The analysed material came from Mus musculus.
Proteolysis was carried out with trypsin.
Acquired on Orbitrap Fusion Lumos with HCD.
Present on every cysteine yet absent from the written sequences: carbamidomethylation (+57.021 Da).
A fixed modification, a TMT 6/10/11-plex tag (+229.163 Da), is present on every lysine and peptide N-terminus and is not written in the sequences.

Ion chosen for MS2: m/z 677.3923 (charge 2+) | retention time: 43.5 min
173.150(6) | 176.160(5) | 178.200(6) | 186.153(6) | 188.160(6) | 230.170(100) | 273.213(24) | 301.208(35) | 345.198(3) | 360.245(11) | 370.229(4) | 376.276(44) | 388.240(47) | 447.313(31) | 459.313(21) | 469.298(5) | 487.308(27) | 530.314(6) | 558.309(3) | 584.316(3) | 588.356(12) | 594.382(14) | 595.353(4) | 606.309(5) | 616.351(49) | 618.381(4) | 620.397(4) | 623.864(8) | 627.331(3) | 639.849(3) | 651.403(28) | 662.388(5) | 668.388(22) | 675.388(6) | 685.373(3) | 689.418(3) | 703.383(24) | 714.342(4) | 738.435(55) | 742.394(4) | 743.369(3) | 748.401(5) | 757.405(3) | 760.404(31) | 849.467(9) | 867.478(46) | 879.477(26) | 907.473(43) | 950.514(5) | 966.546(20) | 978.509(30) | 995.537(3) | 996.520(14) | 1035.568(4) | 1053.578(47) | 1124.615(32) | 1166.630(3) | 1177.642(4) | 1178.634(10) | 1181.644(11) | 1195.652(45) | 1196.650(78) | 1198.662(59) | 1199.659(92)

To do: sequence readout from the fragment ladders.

Since the precursor at m/z 677.3923 has charge 2+, its neutral mass is 1352.770 Da.

y fragments, read from the C-terminus, starting with one water and one proton (19.018):
y1 376.276: +357.258 = K(+229.16)
y2 447.313: +71.037 = A
y3 594.382: +147.069 = F
y4 651.403: +57.021 = G
y5 738.435: +87.032 = S
y6 867.478: +129.043 = E
y7 966.546: +99.068 = V
y8 1053.578: +87.032 = S
End of the y ladder to MH+: 300.20 = A with the terminal +229.16

Starting from a proton (1.007), the b series reads from the N-terminus:
b1 301.208: +300.201 = A with the terminal +229.16
b2 388.240: +87.032 = S
b3 487.308: +99.068 = V
b4 616.351: +129.043 = E
b5 703.383: +87.032 = S
b6 760.404: +57.021 = G
b7 907.473: +147.069 = F
b8 978.509: +71.036 = A
Spacing between the final b ion and MH+ minus water: 357.26 = K(+229.16)

ASVESGFAK, calculated mass 1352.771 Da, is the peptide that was matched.

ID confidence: 99%
Fragment ions:
376.276,y(1)
447.313,y(2)
594.382,y(3)
651.403,y(4)
738.435,y(5)
867.478,y(6)
966.546,y(7)
1053.578,y(8)
301.208,b(1)
388.240,b(2)
487.308,b(3)
616.351,b(4)
703.383,b(5)
760.404,b(6)
907.473,b(7)
978.509,b(8)
849.467,y(6)-H2O
1035.568,y(8)-H2O
370.229,b(2)-H2O
469.298,b(3)-H2O
685.373,b(5)-H2O
742.394,b(6)-H2O
273.213,a(1)
360.245,a(2)
459.313,a(3)
588.356,a(4)
675.388,a(5)
879.477,a(7)
950.514,a(8)
668.388,parent-H2O^2
230.170,tag ion